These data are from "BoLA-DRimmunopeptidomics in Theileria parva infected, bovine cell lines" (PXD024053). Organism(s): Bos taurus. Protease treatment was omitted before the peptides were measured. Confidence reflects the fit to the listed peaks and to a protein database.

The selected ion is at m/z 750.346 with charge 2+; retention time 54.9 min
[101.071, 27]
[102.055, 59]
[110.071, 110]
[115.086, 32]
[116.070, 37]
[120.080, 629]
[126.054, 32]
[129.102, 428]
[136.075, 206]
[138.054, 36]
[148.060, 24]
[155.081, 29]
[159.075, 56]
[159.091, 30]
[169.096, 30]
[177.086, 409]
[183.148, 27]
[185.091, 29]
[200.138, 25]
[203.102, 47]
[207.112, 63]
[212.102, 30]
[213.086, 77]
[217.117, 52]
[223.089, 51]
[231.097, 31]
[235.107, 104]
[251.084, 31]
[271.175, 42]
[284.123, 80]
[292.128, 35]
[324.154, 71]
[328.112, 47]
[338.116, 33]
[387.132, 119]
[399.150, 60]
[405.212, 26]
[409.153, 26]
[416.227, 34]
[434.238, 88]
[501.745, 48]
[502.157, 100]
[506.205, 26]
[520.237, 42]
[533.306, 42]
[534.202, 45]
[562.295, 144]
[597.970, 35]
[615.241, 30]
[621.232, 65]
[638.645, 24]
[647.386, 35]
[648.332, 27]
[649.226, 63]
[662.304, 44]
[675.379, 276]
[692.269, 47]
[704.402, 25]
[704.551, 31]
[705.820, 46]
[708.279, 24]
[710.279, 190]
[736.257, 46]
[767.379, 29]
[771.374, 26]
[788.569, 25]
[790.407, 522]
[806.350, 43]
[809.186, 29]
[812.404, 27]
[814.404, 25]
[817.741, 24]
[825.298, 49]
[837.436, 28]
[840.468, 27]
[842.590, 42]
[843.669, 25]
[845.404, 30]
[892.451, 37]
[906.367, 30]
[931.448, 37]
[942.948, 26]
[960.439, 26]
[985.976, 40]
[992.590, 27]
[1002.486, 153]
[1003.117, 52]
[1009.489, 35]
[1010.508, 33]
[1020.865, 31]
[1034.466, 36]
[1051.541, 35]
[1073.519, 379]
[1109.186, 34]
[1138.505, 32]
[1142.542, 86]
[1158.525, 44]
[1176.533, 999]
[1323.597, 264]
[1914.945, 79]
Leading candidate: AAKYQIDPDACFSA
Assignment confidence: confident, 99%
Modified residues: none
Backbone bonds with an ion: 10 of 13
Protein: Non-selective voltage-gated ion channel VDAC1 (VDAC1, P45879)
Location: 222-235
Measured neutral mass: 1498.677 Da
Ion assignments: 101.071 imm(Q) | 115.086 a2 | 120.080 imm(F) | 136.075 imm(Y) | 159.075 y2-H2O | 177.086 y2 | 185.091 internal-DP-CO | 200.138 internal-AK | 207.112 internal-FS-CO | 213.086 internal-DP | 223.089 internal-CF-CO | 235.107 internal-FS | 251.084 internal-CF | 271.175 b3 | 284.123 internal-PDA | 292.128 internal-YQ | 324.154 y3 | 328.112 internal-DPD | 338.116 internal-CFS | 387.132 internal-PDAC | 399.150 internal-DPDA | 405.212 internal-YQI | 409.153 y4-H2O | 416.227 b4-H2O | 434.238 b4 | 501.745 b9++ | 520.237 internal-YQID | 533.306 internal-KYQI | 534.202 internal-PDACF | 562.295 b5 | 621.232 internal-PDACFS | 647.386 a6 | 662.304 b12++ | 675.379 b6 | 692.269 y7-H2O | 705.820 b13++ | 710.279 y7 | 790.407 b7 | 825.298 y8 | 1002.486 b9 | 1073.519 b10 | 1158.525 b11-H2O | 1176.533 b11 | 1323.597 b12